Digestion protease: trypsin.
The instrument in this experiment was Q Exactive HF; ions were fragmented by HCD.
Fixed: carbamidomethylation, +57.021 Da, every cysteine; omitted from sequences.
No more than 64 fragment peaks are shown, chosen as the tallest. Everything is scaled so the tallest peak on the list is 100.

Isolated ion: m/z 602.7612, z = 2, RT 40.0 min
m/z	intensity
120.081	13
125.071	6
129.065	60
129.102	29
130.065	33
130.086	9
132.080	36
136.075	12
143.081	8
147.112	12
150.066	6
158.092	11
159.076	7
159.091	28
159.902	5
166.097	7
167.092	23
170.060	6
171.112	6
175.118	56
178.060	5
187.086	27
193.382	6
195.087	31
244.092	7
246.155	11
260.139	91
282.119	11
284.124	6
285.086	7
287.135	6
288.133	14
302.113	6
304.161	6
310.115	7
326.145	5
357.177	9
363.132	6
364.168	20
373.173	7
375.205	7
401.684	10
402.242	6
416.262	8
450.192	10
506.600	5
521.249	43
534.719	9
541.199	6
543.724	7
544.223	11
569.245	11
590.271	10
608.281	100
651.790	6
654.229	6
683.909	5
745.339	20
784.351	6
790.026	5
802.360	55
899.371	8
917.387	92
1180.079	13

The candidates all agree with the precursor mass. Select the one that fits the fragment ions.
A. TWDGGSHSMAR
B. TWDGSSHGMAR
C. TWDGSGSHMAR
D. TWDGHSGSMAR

D

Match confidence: secure
What each peak is: 175.118 is y1 +R, 246.155 is y2 +A, 521.249 is y5 +GSM, 608.281 is y6 +S, 745.339 is y7 +H, 373.173 is y7^2+, 802.360 is y8 +G, 401.684 is y8^2+, 917.387 is y9 +D, 288.133 is b2 +TW, 158.092 is y1-NH3, 590.271 is y6-H2O, 364.168 is y7-H2O^2+, 784.351 is y8-H2O, 899.371 is y9-H2O, 450.192 is y9-H2O^2+, 543.724 is y10-NH3^2+, 260.139 is a2, 167.092 is int GH-CO, 195.087 is int GH, 282.119 is int GHS, 302.113 is int WD, 310.115 is int DGH, 363.132 is int SGSM, 159.091 is Imm-W